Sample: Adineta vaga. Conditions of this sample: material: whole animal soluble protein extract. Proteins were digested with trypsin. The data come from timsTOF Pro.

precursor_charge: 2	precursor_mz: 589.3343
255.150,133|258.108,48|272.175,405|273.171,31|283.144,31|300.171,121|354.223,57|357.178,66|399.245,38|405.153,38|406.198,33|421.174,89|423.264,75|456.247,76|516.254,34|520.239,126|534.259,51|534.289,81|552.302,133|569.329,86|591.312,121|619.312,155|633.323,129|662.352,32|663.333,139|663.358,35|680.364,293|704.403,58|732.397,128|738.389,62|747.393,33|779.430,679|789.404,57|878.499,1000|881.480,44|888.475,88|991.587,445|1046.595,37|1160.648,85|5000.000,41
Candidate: WLVVQEYLK - high
Modified residues: none
Error: -0.2 ppm
Bond coverage: 6 of 8
Fragment annotation: int(QE) at 258.108, a2 at 272.175, b2 at 300.171, int(VQE) at 357.178, b3 at 399.245, int(EYL) at 406.198, int(QEY) at 421.174, y3 at 423.264, int(VVQE) at 456.247, int(VQEY) at 520.239, int(QEYL) at 534.259, y4-H2O at 534.289, y4 at 552.302, y5-H2O at 662.352, y5-NH3 at 663.333, y5 at 680.364, b6-NH3 at 738.389, y6 at 779.430, y7 at 878.499, y8 at 991.587